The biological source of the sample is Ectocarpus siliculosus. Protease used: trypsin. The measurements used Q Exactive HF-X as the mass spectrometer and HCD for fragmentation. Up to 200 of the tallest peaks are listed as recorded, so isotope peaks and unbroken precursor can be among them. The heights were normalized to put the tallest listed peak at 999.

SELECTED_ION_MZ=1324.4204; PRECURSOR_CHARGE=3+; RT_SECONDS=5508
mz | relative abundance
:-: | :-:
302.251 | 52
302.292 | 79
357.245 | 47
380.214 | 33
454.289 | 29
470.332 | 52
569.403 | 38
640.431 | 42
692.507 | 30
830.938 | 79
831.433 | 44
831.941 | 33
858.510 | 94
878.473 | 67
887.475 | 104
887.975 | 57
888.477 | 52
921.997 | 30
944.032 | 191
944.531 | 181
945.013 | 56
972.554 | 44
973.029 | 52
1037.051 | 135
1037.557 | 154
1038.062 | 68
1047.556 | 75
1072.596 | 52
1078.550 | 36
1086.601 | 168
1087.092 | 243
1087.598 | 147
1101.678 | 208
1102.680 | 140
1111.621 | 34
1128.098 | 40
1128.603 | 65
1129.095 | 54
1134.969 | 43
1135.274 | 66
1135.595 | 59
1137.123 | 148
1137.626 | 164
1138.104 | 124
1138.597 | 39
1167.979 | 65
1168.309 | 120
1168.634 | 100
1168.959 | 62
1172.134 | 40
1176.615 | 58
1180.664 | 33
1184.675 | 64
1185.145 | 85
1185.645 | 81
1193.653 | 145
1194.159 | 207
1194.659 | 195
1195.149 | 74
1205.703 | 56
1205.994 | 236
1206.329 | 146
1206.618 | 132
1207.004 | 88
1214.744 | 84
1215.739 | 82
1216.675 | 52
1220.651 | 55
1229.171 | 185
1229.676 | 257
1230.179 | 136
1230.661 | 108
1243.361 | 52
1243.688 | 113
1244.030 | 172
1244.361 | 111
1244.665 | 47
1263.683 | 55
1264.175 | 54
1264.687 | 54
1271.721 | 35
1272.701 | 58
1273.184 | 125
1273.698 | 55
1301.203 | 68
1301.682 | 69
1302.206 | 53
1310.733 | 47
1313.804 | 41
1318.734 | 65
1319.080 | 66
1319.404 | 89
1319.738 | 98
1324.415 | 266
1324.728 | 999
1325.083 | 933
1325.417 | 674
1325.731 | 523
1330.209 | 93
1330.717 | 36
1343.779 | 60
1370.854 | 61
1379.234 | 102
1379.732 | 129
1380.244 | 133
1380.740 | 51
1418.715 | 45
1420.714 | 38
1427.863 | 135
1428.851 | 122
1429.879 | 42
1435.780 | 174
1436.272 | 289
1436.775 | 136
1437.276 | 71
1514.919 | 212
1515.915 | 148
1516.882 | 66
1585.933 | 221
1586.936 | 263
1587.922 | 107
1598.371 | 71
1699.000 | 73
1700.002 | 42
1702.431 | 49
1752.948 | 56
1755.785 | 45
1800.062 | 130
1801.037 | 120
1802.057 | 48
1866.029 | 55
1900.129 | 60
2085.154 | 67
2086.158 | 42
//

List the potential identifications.
HIQLAVRNDEELNKLLGEVTIASGGVLPNIHAVLLPK (secure)

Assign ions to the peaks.
357.245: y3, 470.332: y4, 569.403: y5, 640.431: y6, 830.938: b14^2, 831.433: b14^2 M+1, 831.941: b14^2 M+2, 878.473: b15-H2O^2, 887.475: b15^2, 887.975: b15^2 M+1, 888.477: b15^2 M+2, 944.032: b16^2, 944.531: b16^2 M+1, 972.554: b17^2, 1037.051: b18^2, 1037.557: b18^2 M+1, 1038.062: b18^2 M+2, 1047.556: b9, 1086.601: b19^2, 1101.678: y10, 1102.680: y10 M+1, 1128.098: b20-H2O^2, 1128.603: b20-NH3^2, 1137.123: b20^2, 1137.626: b20^2 M+1, 1176.615: b10, 1184.675: b21-H2O^2, 1185.145: b21-NH3^2, 1185.645: b21-NH3^2 M+1, 1193.653: b21^2, 1194.159: b21^2 M+1, 1194.659: b21^2 M+2, 1214.744: y11, 1215.739: y11 M+1, 1220.651: b22-NH3^2, 1229.171: b22^2, 1229.676: b22^2 M+1, 1230.179: b22^2 M+2, 1263.683: b23-H2O^2, 1264.175: b23-H2O^2 M+1, 1264.687: b23-H2O^2 M+2, 1272.701: b23^2, 1301.203: b24^2, 1313.804: y12, 1318.734: precursor-NH3^3, 1319.080: precursor-NH3^3 M+1, 1319.404: precursor-NH3^3 M+2, 1319.738: precursor-NH3^3 M+3, 1324.415: precursor^3, 1370.854: y13, 1379.234: b26^2, 1379.732: b26^2 M+1, 1380.244: b26^2 M+2, 1380.740: b26^2 M+3, 1418.715: b12, 1427.863: y14, 1435.780: b27^2, 1436.272: b27^2 M+1, 1436.775: b27^2 M+2, 1437.276: b27^2 M+3, 1514.919: y15, 1515.915: y15 M+1, 1585.933: y16, 1586.936: y16 M+1, 1699.000: y17, 1700.002: y17 M+1, 1800.062: y18

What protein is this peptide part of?
Histone H2A (Esi_0298_0026, D7FVQ5), residues 132 to 168 (not unique: other genes encoding it, 4).

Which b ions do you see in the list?
b9, b10, b12, b14, b15, b16, b17, b18, b19, b20, b21, b22, b23, b24, b26 and b27.

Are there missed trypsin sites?
2 left uncut: after R7 and K14.

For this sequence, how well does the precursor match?
Theoretical m/z 1324.4195; mass error +0.7 ppm.